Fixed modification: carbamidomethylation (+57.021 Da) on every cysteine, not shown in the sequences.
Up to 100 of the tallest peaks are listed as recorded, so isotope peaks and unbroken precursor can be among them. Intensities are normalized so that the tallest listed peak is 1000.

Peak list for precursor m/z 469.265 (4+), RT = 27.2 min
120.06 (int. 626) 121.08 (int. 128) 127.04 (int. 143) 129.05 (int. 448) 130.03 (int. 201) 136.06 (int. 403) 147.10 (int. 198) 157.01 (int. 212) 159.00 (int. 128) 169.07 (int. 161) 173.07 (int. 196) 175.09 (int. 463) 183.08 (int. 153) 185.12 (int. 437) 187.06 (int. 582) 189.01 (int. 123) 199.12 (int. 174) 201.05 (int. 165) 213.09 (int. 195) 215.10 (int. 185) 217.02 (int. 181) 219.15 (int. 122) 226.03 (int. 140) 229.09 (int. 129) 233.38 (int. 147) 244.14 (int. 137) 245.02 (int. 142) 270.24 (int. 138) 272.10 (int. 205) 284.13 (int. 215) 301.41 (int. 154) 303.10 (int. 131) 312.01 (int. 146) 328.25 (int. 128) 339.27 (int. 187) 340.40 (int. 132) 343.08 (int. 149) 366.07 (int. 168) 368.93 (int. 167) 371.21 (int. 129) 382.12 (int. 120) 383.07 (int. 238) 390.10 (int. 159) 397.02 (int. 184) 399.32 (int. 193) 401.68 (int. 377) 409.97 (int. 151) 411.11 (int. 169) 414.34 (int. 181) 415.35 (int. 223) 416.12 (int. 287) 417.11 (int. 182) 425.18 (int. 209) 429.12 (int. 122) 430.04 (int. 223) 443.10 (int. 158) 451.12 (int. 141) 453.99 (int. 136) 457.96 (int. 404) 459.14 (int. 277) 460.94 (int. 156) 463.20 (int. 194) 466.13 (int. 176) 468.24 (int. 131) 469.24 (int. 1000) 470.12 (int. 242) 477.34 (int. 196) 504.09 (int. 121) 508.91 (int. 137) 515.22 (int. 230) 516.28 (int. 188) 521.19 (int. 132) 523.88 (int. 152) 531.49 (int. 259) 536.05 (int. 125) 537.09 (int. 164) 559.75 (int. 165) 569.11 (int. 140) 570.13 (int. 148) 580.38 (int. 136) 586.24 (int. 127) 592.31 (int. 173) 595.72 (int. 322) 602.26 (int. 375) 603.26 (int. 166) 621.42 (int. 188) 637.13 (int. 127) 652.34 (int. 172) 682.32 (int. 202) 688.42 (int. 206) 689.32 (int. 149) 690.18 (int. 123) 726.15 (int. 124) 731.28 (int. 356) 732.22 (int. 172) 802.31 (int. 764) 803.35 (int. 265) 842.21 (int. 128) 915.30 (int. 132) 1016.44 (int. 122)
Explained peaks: 175.09 = y1 | 303.10 = y2 | 416.12 = y3 | 515.22 = y4 | 602.26 = y5 | 731.28 = y6 | 802.31 = y7 | 401.68 = y7^2 | 457.96 = y8^2 | 1016.44 = y9 | 508.91 = y9^2 | 688.42 = y12^2 | 157.01 = b2 | 129.05 = a2 | 343.08 = a4 | 120.06 = immonium F | 603.26 = y5 M+1 | 732.22 = y6 M+1 | 803.35 = y7 M+1
Peptide: VGDVKDPFTIAESVLKR
P(correct): 99%
Formula: C84H140N22O26; Theoretical neutral mass: 1873.0309 Da; Explained intensity: 28%; Bonds covered: 11 of 16; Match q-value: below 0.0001; From protein: Guanine nucleotide-binding protein-like 3 homolog (Ns1, Q8MT06); Residues: 341-357; Organism: Drosophila melanogaster; Neutral mass: 1873.031 Da; Residues the ladder does not order: V1-G2, D3-K5, D6-F8

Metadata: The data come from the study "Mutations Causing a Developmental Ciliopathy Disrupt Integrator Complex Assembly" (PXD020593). Species in the dataset: Drosophila melanogaster and Homo sapiens. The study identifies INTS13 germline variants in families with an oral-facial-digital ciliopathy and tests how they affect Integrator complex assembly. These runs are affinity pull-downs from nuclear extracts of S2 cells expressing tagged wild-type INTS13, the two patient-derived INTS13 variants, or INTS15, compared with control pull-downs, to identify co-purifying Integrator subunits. Recorded for this sample: strain: S2. The proteins underwent trypsin digestion. The peptides were measured on Orbitrap Fusion. MS2 resolution: low (0.5 m/z tolerance).